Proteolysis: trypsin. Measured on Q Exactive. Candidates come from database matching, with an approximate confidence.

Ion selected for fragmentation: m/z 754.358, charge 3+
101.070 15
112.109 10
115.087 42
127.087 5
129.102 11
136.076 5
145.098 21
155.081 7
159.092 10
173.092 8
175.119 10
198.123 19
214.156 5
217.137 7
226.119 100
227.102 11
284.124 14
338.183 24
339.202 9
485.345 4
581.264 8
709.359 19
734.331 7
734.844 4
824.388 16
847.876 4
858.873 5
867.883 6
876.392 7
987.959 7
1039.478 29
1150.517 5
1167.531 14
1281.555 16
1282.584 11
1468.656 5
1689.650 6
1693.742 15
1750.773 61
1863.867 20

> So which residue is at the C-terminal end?
The residue is arginine (R).

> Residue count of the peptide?
The peptide has 19 residues.

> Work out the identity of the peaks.
101.070 Q immonium; 136.076 Y immonium; 145.098 a2; 155.081 b2-H2O; 159.092 W immonium; 173.092 b2; 175.119 y1; 198.123 internal-PQ-CO; 226.119 internal-PQ; 227.102 internal-PE; 284.124 internal-GPE; 338.183 y2; 339.202 internal-PQI; 581.264 y4; 709.359 y5; 734.331 y11(2+); 824.388 y6; 987.959 y16-NH3(2+); 1039.478 y8; 1150.517 y9-NH3; 1167.531 y9; 1693.742 y13; 1750.773 y14; 1863.867 y15

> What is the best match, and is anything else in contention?
TAPQIGPEWNQSQDKNEYR, 0.99

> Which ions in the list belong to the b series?
b2.

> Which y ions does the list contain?
y1, y2, y4, y5, y6, y8, y9, y11, y13, y14 and y15.